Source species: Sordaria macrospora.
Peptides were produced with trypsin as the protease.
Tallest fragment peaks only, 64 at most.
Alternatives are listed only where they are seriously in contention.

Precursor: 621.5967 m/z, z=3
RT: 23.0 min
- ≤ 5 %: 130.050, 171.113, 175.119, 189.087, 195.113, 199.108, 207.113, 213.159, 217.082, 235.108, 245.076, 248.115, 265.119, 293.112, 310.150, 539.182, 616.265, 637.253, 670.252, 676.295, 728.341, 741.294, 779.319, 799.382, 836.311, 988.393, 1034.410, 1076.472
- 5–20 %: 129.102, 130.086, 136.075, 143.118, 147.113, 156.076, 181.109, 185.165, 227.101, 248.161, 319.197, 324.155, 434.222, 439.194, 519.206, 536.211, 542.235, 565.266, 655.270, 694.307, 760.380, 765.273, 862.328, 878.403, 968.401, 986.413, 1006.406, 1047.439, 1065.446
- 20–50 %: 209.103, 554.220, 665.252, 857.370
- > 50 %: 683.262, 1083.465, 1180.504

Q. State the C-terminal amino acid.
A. It is lysine (K).

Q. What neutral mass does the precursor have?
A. M = (m/z − 1.00728) × 3 = 1861.768 Da.

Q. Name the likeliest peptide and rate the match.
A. HATEDEPPEYEMDATK, probability 99%

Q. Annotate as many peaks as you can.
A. 683.262 = b6, 1083.465 = y9, 554.220 = b5, 857.370 = y7, 665.252 = b6-H2O, 209.103 = b2, 986.413 = y8, 136.075 = immonium Y, 565.266 = y5, 536.211 = b5-H2O, 542.235 = y9 2+, 655.270 = a6, 968.401 = y8-H2O, 129.102 = y1-H2O, 694.307 = y6, 227.101 = EP internal, 319.197 = y3, 147.113 = y1, 439.194 = b4, 1006.406 = b9, 765.273 = PEYEMD internal, 324.155 = EPP internal, 434.222 = y4, 248.161 = y2, 181.109 = a2, 519.206 = PEYE internal, 1065.446 = y9-H2O, 130.086 = y1-NH3, 293.112 = EY internal, 199.108 = EP-CO internal, 195.113 = PP internal, 265.119 = EY-CO internal, 217.082 = ED-CO internal, 310.150 = b3, 245.076 = ED internal, 539.182 = YEMD internal, 988.393 = b9-H2O, 676.295 = y6-H2O

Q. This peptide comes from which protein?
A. Enoyl reductase (ER) domain-containing protein (SMACR_00250, A0A8S9A423), residues 313 to 328.

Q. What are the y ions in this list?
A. y1, y2, y3, y4, y5, y6, y7, y8 and y9.

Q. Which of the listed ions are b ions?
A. b2, b3, b4, b5, b6 and b9.